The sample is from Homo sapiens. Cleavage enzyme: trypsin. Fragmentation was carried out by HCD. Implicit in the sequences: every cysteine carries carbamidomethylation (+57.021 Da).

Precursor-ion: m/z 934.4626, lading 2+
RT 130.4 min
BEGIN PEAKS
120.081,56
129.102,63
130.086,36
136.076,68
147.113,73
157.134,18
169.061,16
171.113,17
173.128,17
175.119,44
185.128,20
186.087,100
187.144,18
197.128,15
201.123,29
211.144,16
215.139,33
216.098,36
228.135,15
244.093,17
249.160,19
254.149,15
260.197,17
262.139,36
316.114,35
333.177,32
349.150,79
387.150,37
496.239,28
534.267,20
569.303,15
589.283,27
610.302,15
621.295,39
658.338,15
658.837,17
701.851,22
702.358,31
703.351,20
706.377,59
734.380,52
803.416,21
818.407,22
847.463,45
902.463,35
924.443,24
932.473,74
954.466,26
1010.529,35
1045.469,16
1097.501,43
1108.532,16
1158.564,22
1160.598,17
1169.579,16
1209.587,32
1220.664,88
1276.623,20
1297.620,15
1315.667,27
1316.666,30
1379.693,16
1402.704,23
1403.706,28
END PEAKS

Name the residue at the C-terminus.
R = arginine.

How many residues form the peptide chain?
A total of 17 residues.

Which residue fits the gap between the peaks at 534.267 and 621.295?
Here the gap is 87.028, a match for serine (S) with its residue mass of 87.032.

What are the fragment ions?
y1 +R	175.119
y5	534.267
y6 +S	621.295
y7 +L	734.380
y8 +I	847.463
y9 +Y	1010.529
y11 +PL	1220.664
b2 +AL	185.128
b12-H2O	1316.666
a2	157.134
prec-CH4SO++	902.463
imm Y	136.076

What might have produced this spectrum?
{"ALNSDM[Oxidation]PLYILSSSQGR": "high, 99%"}

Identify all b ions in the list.
b2.

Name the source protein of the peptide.
Nonsense-mediated mRNA decay factor SMG8 (SMG8, Q8ND04), residues 882 to 898.

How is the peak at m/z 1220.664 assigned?
m/z 1220.664 is assigned as y11, that is, the last 11 residues (PLYILSSSQGR), charge 1+.